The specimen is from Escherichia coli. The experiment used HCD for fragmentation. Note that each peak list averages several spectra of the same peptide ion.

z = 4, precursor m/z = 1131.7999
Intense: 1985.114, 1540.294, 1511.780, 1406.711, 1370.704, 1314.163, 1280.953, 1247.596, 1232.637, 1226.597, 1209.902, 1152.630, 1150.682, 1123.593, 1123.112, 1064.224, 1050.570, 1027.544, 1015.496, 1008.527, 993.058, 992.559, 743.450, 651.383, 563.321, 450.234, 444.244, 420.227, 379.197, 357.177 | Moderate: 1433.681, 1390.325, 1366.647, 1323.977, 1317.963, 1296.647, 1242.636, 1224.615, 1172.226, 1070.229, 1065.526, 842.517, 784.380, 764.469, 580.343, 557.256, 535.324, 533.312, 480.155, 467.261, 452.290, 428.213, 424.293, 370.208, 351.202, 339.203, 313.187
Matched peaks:
mz,ion
444.244,y4
1015.496,y19++
1209.902,y33+++
1247.596,y34+++
357.177,b3
428.213,b4
557.256,b5
784.380,b7
1296.647,b23++
Ranking:
1. LNEAEQVLDM(ox)FGDHFGLNIVHVPAEDRFLSALAGENDPEAK [0.60]